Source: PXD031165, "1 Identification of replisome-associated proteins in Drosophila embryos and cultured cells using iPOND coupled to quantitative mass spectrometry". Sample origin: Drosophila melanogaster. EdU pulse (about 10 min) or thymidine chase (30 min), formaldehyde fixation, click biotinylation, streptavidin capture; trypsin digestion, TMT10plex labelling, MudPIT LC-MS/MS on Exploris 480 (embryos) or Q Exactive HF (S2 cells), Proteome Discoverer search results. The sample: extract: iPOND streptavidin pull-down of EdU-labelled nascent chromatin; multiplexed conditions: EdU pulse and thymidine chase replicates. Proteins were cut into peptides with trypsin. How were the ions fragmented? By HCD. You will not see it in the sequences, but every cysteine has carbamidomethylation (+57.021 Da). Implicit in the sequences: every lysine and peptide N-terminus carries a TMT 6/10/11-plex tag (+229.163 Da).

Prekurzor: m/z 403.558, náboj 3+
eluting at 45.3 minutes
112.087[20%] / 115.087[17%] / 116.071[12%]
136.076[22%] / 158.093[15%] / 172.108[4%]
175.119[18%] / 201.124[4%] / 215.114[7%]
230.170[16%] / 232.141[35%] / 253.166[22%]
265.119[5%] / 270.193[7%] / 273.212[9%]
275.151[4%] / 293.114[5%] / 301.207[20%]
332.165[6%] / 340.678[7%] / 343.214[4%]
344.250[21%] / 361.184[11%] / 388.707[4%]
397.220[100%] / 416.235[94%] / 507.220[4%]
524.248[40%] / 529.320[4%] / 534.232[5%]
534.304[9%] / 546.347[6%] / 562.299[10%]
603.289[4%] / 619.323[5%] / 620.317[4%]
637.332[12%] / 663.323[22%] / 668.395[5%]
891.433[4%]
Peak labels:
175.12 → y1
232.14 → y2
361.18 → y3
524.25 → y4
340.68 → y5++
397.22 → y6++
301.21 → b1
416.24 → b2
529.32 → b3
343.21 → b4++
158.09 → y1-NH3
215.11 → y2-NH3
507.22 → y4-NH3
663.32 → y5-NH3
332.17 → y5-NH3++
388.71 → y6-NH3++
891.43 → y7-NH3
668.40 → b4-NH3
273.21 → a1
265.12 → YE-CO internal
270.19 → IR internal
293.11 → YE internal
562.30 → IRYE internal
112.09 → Imm-R-NH3
136.08 → Imm-Y
230.17 → intact tag
Potential peptides:
  ADIRYEGR 0.99
PTMs: only the fixed ones; Share of listed intensity explained: 79%; Source protein: Trailer hitch, isoform H (tral, M9PF20); Residues: 18-25; Organism: Drosophila melanogaster